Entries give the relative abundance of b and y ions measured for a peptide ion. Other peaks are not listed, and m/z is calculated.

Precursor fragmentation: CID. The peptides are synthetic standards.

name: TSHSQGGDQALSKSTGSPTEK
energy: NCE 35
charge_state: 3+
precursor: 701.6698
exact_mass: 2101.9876
peakList:
- {mz: 326.146, intensity: 9, annotation: "b3"}
- {mz: 413.178, intensity: 7, annotation: "b4"}
- {mz: 449.686, intensity: 2, annotation: "b9++"}
- {mz: 467.746, intensity: 7, annotation: "y9++"}
- {mz: 474.256, intensity: 9, annotation: "y4"}
- {mz: 485.205, intensity: 4, annotation: "b10++"}
- {mz: 511.262, intensity: 9, annotation: "y10++"}
- {mz: 541.237, intensity: 9, annotation: "b5"}
- {mz: 561.288, intensity: 4, annotation: "y5"}
- {mz: 567.804, intensity: 7, annotation: "y11++"}
- {mz: 598.258, intensity: 2, annotation: "b6"}
- {mz: 603.322, intensity: 4, annotation: "y12++"}
- {mz: 618.309, intensity: 13, annotation: "y6"}
- {mz: 649.310, intensity: 7, annotation: "b13++"}
- {mz: 667.352, intensity: 33, annotation: "y13++"}
- {mz: 692.826, intensity: 7, annotation: "b14++"}
- {mz: 719.357, intensity: 11, annotation: "y7"}
- {mz: 724.865, intensity: 4, annotation: "y14++"}
- {mz: 743.350, intensity: 4, annotation: "b15++"}
- {mz: 753.376, intensity: 11, annotation: "y15++"}
- {mz: 770.306, intensity: 13, annotation: "b8"}
- {mz: 771.861, intensity: 7, annotation: "b16++"}
- {mz: 781.886, intensity: 47, annotation: "y16++"}
- {mz: 806.389, intensity: 51, annotation: "y8"}
- {mz: 815.377, intensity: 4, annotation: "b17++"}
- {mz: 845.916, intensity: 22, annotation: "y17++"}
- {mz: 889.432, intensity: 100, annotation: "y18++"}
- {mz: 898.365, intensity: 4, annotation: "b9"}
- {mz: 934.484, intensity: 9, annotation: "y9"}
- {mz: 957.961, intensity: 11, annotation: "y19++"}
- {mz: 969.402, intensity: 11, annotation: "b10"}
- {mz: 978.948, intensity: 9, annotation: "b20++"}
- {mz: 1021.516, intensity: 18, annotation: "y10"}
- {mz: 1082.486, intensity: 11, annotation: "b11"}
- {mz: 1134.600, intensity: 4, annotation: "y11"}
- {mz: 1169.518, intensity: 7, annotation: "b12"}

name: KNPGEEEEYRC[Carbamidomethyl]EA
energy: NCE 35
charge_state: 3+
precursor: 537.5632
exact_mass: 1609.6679
peakList:
- {mz: 199.113, intensity: 1, annotation: "b4++"}
- {mz: 219.098, intensity: 1, annotation: "y2"}
- {mz: 243.145, intensity: 5, annotation: "b2"}
- {mz: 328.156, intensity: 3, annotation: "b6++"}
- {mz: 349.650, intensity: 9, annotation: "y5++"}
- {mz: 379.128, intensity: 12, annotation: "y3"}
- {mz: 392.677, intensity: 15, annotation: "b7++"}
- {mz: 397.219, intensity: 2, annotation: "b4"}
- {mz: 414.171, intensity: 9, annotation: "y6++"}
- {mz: 457.199, intensity: 44, annotation: "b8++"}
- {mz: 478.693, intensity: 8, annotation: "y7++"}
- {mz: 526.262, intensity: 14, annotation: "b5"}
- {mz: 543.214, intensity: 3, annotation: "y8++"}
- {mz: 607.735, intensity: 3, annotation: "y9++"}
- {mz: 616.781, intensity: 28, annotation: "b10++"}
- {mz: 655.305, intensity: 10, annotation: "b6"}
- {mz: 684.772, intensity: 17, annotation: "y11++"}
- {mz: 696.796, intensity: 23, annotation: "b11++"}
- {mz: 698.293, intensity: 37, annotation: "y5"}
- {mz: 741.794, intensity: 5, annotation: "y12++"}
- {mz: 761.317, intensity: 100, annotation: "b12++"}
- {mz: 784.347, intensity: 11, annotation: "b7"}
- {mz: 827.335, intensity: 13, annotation: "y6"}
- {mz: 913.390, intensity: 7, annotation: "b8"}
- {mz: 956.378, intensity: 2, annotation: "y7"}

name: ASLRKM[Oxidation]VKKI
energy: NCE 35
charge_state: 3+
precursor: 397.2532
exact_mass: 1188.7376
peakList:
- {mz: 130.602, intensity: 6, annotation: "y2++"}
- {mz: 132.102, intensity: 6, annotation: "y1"}
- {mz: 159.076, intensity: 9, annotation: "b2"}
- {mz: 214.634, intensity: 6, annotation: "b4++"}
- {mz: 260.197, intensity: 9, annotation: "y2"}
- {mz: 317.701, intensity: 9, annotation: "y5++"}
- {mz: 352.200, intensity: 35, annotation: "b6++"}
- {mz: 381.749, intensity: 74, annotation: "y6++"}
- {mz: 388.292, intensity: 59, annotation: "y3"}
- {mz: 428.262, intensity: 15, annotation: "b4"}
- {mz: 459.799, intensity: 15, annotation: "y7++"}
- {mz: 465.781, intensity: 59, annotation: "b8++"}
- {mz: 487.360, intensity: 15, annotation: "y4"}
- {mz: 516.342, intensity: 100, annotation: "y8++"}
- {mz: 529.829, intensity: 74, annotation: "b9++"}
- {mz: 556.357, intensity: 21, annotation: "b5"}
- {mz: 559.858, intensity: 68, annotation: "y9++"}
- {mz: 634.396, intensity: 3, annotation: "y5"}

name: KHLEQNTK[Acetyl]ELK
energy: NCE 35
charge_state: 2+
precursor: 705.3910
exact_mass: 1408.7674
peakList:
- {mz: 260.197, intensity: 2, annotation: "y2"}
- {mz: 266.161, intensity: 2, annotation: "b2"}
- {mz: 379.245, intensity: 2, annotation: "b3"}
- {mz: 508.288, intensity: 3, annotation: "b4"}
- {mz: 559.345, intensity: 2, annotation: "y4"}
- {mz: 575.796, intensity: 4, annotation: "b9++"}
- {mz: 632.338, intensity: 9, annotation: "b10++"}
- {mz: 641.344, intensity: 100, annotation: "y10++"}
- {mz: 660.393, intensity: 2, annotation: "y5"}
- {mz: 774.436, intensity: 3, annotation: "y6"}
- {mz: 851.437, intensity: 1, annotation: "b7"}
- {mz: 902.494, intensity: 6, annotation: "y7"}
- {mz: 1021.543, intensity: 2, annotation: "b8"}
- {mz: 1031.537, intensity: 16, annotation: "y8"}
- {mz: 1144.621, intensity: 19, annotation: "y9"}
- {mz: 1150.585, intensity: 8, annotation: "b9"}
- {mz: 1263.669, intensity: 4, annotation: "b10"}
- {mz: 1281.680, intensity: 3, annotation: "y10"}

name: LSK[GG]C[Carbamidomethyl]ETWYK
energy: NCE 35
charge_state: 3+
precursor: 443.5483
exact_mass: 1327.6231
peakList:
- {mz: 147.113, intensity: 5, annotation: "y1"}
- {mz: 201.123, intensity: 12, annotation: "b2"}
- {mz: 222.134, intensity: 1, annotation: "b3++"}
- {mz: 248.631, intensity: 2, annotation: "y3++"}
- {mz: 299.155, intensity: 11, annotation: "y4++"}
- {mz: 302.150, intensity: 11, annotation: "b4++"}
- {mz: 310.176, intensity: 13, annotation: "y2"}
- {mz: 366.671, intensity: 18, annotation: "b5++"}
- {mz: 417.195, intensity: 28, annotation: "b6++"}
- {mz: 496.255, intensity: 39, annotation: "y3"}
- {mz: 510.234, intensity: 6, annotation: "b7++"}
- {mz: 564.761, intensity: 61, annotation: "y7++"}
- {mz: 591.766, intensity: 6, annotation: "b8++"}
- {mz: 597.303, intensity: 43, annotation: "y4"}
- {mz: 603.292, intensity: 4, annotation: "b4"}
- {mz: 608.277, intensity: 100, annotation: "y8++"}
- {mz: 726.346, intensity: 15, annotation: "y5"}
- {mz: 732.334, intensity: 3, annotation: "b5"}
- {mz: 833.382, intensity: 1, annotation: "b6"}
- {mz: 886.376, intensity: 3, annotation: "y6"}

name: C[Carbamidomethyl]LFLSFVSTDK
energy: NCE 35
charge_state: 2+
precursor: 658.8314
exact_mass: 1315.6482
peakList:
- {mz: 262.140, intensity: 2, annotation: "y2"}
- {mz: 274.122, intensity: 25, annotation: "b2"}
- {mz: 275.148, intensity: 2, annotation: "y5++"}
- {mz: 363.187, intensity: 5, annotation: "y3"}
- {mz: 421.190, intensity: 61, annotation: "b3"}
- {mz: 450.219, intensity: 28, annotation: "y4"}
- {mz: 522.274, intensity: 3, annotation: "y9++"}
- {mz: 534.274, intensity: 16, annotation: "b4"}
- {mz: 549.288, intensity: 11, annotation: "y5"}
- {mz: 621.307, intensity: 8, annotation: "b5"}
- {mz: 696.356, intensity: 23, annotation: "y6"}
- {mz: 768.375, intensity: 4, annotation: "b6"}
- {mz: 783.388, intensity: 73, annotation: "y7"}
- {mz: 867.443, intensity: 11, annotation: "b7"}
- {mz: 896.472, intensity: 62, annotation: "y8"}
- {mz: 954.475, intensity: 3, annotation: "b8"}
- {mz: 1043.541, intensity: 100, annotation: "y9"}
- {mz: 1156.625, intensity: 1, annotation: "y10"}
- {mz: 1170.550, intensity: 2, annotation: "b10"}

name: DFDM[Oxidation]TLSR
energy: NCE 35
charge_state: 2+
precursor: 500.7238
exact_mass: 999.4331
peakList:
- {mz: 175.119, intensity: 11, annotation: "y1"}
- {mz: 262.151, intensity: 43, annotation: "y2"}
- {mz: 263.103, intensity: 38, annotation: "b2"}
- {mz: 312.163, intensity: 2, annotation: "y5++"}
- {mz: 369.676, intensity: 10, annotation: "y6++"}
- {mz: 375.235, intensity: 17, annotation: "y3"}
- {mz: 378.130, intensity: 14, annotation: "b3"}
- {mz: 443.210, intensity: 11, annotation: "y7++"}
- {mz: 476.283, intensity: 27, annotation: "y4"}
- {mz: 525.165, intensity: 11, annotation: "b4"}
- {mz: 623.318, intensity: 19, annotation: "y5"}
- {mz: 626.213, intensity: 6, annotation: "b5"}
- {mz: 738.345, intensity: 100, annotation: "y6"}
- {mz: 739.297, intensity: 45, annotation: "b6"}
- {mz: 826.329, intensity: 4, annotation: "b7"}

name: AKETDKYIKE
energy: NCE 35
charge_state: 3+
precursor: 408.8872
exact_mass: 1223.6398
peakList:
- {mz: 148.060, intensity: 30, annotation: "y1"}
- {mz: 195.123, intensity: 7, annotation: "y3++"}
- {mz: 200.139, intensity: 26, annotation: "b2"}
- {mz: 273.132, intensity: 4, annotation: "b5++"}
- {mz: 276.155, intensity: 63, annotation: "y2"}
- {mz: 329.182, intensity: 22, annotation: "b3"}
- {mz: 337.179, intensity: 22, annotation: "b6++"}
- {mz: 340.703, intensity: 70, annotation: "y5++"}
- {mz: 389.239, intensity: 89, annotation: "y3"}
- {mz: 398.216, intensity: 33, annotation: "y6++"}
- {mz: 418.711, intensity: 7, annotation: "b7++"}
- {mz: 430.230, intensity: 7, annotation: "b4"}
- {mz: 448.740, intensity: 22, annotation: "y7++"}
- {mz: 475.253, intensity: 22, annotation: "b8++"}
- {mz: 513.261, intensity: 100, annotation: "y8++"}
- {mz: 539.301, intensity: 67, annotation: "b9++"}
- {mz: 545.257, intensity: 48, annotation: "b5"}
- {mz: 552.303, intensity: 56, annotation: "y4"}
- {mz: 577.309, intensity: 59, annotation: "y9++"}
- {mz: 673.352, intensity: 15, annotation: "b6"}
- {mz: 680.398, intensity: 4, annotation: "y5"}
- {mz: 949.499, intensity: 19, annotation: "b8"}

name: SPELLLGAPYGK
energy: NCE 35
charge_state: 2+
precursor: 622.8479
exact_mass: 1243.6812
peakList:
- {mz: 204.134, intensity: 2, annotation: "y2"}
- {mz: 296.658, intensity: 2, annotation: "y6++"}
- {mz: 314.135, intensity: 8, annotation: "b3"}
- {mz: 367.198, intensity: 2, annotation: "y3"}
- {mz: 409.742, intensity: 5, annotation: "y8++"}
- {mz: 427.219, intensity: 14, annotation: "b4"}
- {mz: 464.250, intensity: 44, annotation: "y4"}
- {mz: 530.805, intensity: 1, annotation: "y10++"}
- {mz: 535.287, intensity: 23, annotation: "y5"}
- {mz: 540.303, intensity: 33, annotation: "b5"}
- {mz: 579.332, intensity: 7, annotation: "y11++"}
- {mz: 592.309, intensity: 100, annotation: "y6"}
- {mz: 653.387, intensity: 52, annotation: "b6"}
- {mz: 705.393, intensity: 60, annotation: "y7"}
- {mz: 710.408, intensity: 13, annotation: "b7"}
- {mz: 781.445, intensity: 28, annotation: "b8"}
- {mz: 818.477, intensity: 34, annotation: "y8"}
- {mz: 931.561, intensity: 11, annotation: "y9"}
- {mz: 1041.562, intensity: 5, annotation: "b10"}
- {mz: 1060.604, intensity: 5, annotation: "y10"}
- {mz: 1098.583, intensity: 2, annotation: "b11"}

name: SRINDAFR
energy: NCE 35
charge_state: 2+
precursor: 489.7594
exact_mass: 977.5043
peakList:
- {mz: 175.119, intensity: 13, annotation: "y1"}
- {mz: 244.140, intensity: 6, annotation: "b2"}
- {mz: 254.629, intensity: 1, annotation: "y4++"}
- {mz: 322.187, intensity: 4, annotation: "y2"}
- {mz: 357.224, intensity: 2, annotation: "b3"}
- {mz: 393.224, intensity: 100, annotation: "y3"}
- {mz: 402.704, intensity: 2, annotation: "b7++"}
- {mz: 446.243, intensity: 3, annotation: "y7++"}
- {mz: 471.267, intensity: 5, annotation: "b4"}
- {mz: 508.251, intensity: 8, annotation: "y4"}
- {mz: 586.294, intensity: 100, annotation: "b5"}
- {mz: 622.294, intensity: 10, annotation: "y5"}
- {mz: 657.331, intensity: 11, annotation: "b6"}
- {mz: 735.378, intensity: 19, annotation: "y6"}
- {mz: 804.400, intensity: 21, annotation: "b7"}

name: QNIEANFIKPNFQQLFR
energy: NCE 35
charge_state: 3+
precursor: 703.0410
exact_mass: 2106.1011
peakList:
- {mz: 243.109, intensity: 5, annotation: "b2"}
- {mz: 322.187, intensity: 5, annotation: "y2"}
- {mz: 356.193, intensity: 4, annotation: "b3"}
- {mz: 435.271, intensity: 4, annotation: "y3"}
- {mz: 485.235, intensity: 2, annotation: "b4"}
- {mz: 525.280, intensity: 59, annotation: "y8++"}
- {mz: 556.273, intensity: 2, annotation: "b5"}
- {mz: 563.330, intensity: 7, annotation: "y4"}
- {mz: 589.327, intensity: 44, annotation: "y9++"}
- {mz: 645.870, intensity: 41, annotation: "y10++"}
- {mz: 670.315, intensity: 2, annotation: "b6"}
- {mz: 691.389, intensity: 67, annotation: "y5"}
- {mz: 719.404, intensity: 49, annotation: "y11++"}
- {mz: 776.425, intensity: 78, annotation: "y12++"}
- {mz: 811.944, intensity: 98, annotation: "y13++"}
- {mz: 817.384, intensity: 1, annotation: "b7"}
- {mz: 838.457, intensity: 6, annotation: "y6"}
- {mz: 876.465, intensity: 100, annotation: "y14++"}
- {mz: 930.468, intensity: 2, annotation: "b8"}
- {mz: 933.007, intensity: 65, annotation: "y15++"}
- {mz: 952.500, intensity: 2, annotation: "y7"}
- {mz: 990.029, intensity: 7, annotation: "y16++"}
- {mz: 1049.553, intensity: 60, annotation: "y8"}
- {mz: 1177.648, intensity: 4, annotation: "y9"}

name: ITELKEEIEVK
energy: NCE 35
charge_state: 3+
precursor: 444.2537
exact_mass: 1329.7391
peakList:
- {mz: 147.113, intensity: 1, annotation: "y1"}
- {mz: 215.139, intensity: 13, annotation: "b2"}
- {mz: 246.181, intensity: 10, annotation: "y2"}
- {mz: 357.705, intensity: 1, annotation: "b6++"}
- {mz: 375.224, intensity: 1, annotation: "y3"}
- {mz: 422.227, intensity: 2, annotation: "b7++"}
- {mz: 488.308, intensity: 4, annotation: "y4"}
- {mz: 494.290, intensity: 14, annotation: "y8++"}
- {mz: 543.290, intensity: 4, annotation: "b9++"}
- {mz: 558.811, intensity: 92, annotation: "y9++"}
- {mz: 609.335, intensity: 100, annotation: "y10++"}
- {mz: 746.393, intensity: 1, annotation: "y6"}
- {mz: 843.446, intensity: 1, annotation: "b7"}